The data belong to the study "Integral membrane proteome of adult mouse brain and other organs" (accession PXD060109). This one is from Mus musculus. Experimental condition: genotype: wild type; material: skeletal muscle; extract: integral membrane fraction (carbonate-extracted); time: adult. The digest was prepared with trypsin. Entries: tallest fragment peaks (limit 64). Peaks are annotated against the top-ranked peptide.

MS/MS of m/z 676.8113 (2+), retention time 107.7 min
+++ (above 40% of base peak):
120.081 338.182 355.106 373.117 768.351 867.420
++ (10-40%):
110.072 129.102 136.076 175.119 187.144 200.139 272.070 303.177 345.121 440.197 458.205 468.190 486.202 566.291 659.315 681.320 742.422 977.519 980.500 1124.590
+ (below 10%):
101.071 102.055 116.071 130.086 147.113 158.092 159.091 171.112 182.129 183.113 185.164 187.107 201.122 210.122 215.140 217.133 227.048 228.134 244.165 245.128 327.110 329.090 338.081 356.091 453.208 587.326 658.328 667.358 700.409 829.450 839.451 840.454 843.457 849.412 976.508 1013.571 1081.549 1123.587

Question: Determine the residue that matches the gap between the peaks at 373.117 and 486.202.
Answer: The gap comes to 113.085. The residue that fits is leucine or isoleucine (L/I), residue mass 113.084.

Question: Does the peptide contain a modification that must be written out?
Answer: Yes. On the peptide: carbamidomethylation on C1 and ammonia loss on Q2.

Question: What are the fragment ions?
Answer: 768.351 (y6); 373.117 (b3); 338.182 (y2); 867.420 (y7); 355.106 (b3-H2O); 136.076 (imm. Y); 175.119 (y1); 272.070 (b2); 468.190 (b4-H2O); 566.291 (y4); 486.202 (b4); 458.205 (a4); 681.320 (y5); 187.144 (int. TL-CO); 980.500 (y8); 345.121 (a3); 356.091 (b3-NH3); 215.140 (int. TL); 158.092 (y1-NH3); 453.208 (y3); 1081.549 (y9); 187.107 (int. VS); 849.412 (y7-H2O)

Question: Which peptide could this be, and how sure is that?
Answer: C(+57.02)Q(-17.03)TLVSDIDYR - 90%

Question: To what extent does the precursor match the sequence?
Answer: m/z calculated: 676.8112. Resulting error: +0.2 ppm.

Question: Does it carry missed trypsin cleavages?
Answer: Zero.

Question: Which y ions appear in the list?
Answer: y1, y2, y3, y4, y5, y6, y7, y8 and y9.